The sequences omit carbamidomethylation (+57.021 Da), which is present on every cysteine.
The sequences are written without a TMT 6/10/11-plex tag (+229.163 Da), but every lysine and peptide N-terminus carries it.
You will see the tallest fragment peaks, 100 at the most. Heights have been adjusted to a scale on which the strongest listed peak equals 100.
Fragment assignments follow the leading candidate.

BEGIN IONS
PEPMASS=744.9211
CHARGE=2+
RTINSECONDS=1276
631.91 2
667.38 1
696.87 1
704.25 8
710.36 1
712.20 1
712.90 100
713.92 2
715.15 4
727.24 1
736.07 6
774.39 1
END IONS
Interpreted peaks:
m/z 736.07: precursor-H2O(2+)
Best hit: RTVEM[+15.9949]HNK (prob. 0.60); alternatively other (prob. 0.40)
Neutral mass: 1487.828 Da

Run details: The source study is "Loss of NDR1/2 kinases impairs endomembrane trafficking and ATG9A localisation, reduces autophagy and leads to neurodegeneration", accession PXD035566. Species: Mus musculus. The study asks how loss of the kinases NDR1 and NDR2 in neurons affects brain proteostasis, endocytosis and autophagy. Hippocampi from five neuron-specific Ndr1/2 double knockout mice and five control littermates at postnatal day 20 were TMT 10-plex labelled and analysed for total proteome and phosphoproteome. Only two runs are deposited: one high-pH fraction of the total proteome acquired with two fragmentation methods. Recorded for this sample: strain: C57BL/6J background; material: hippocampus; time: postnatal day 20; extract: total proteome (phospho-enrichment flow-through), high-pH reversed-phase fraction; tmt mix: 5 control and 5 Ndr1/2 double knockout hippocampi; fraction: high-pH fraction 4. Proteins were cut into peptides with trypsin. Tandem mass spectra were obtained on Orbitrap Eclipse by means of CID fragmentation. Fragment tolerance: 0.5 m/z.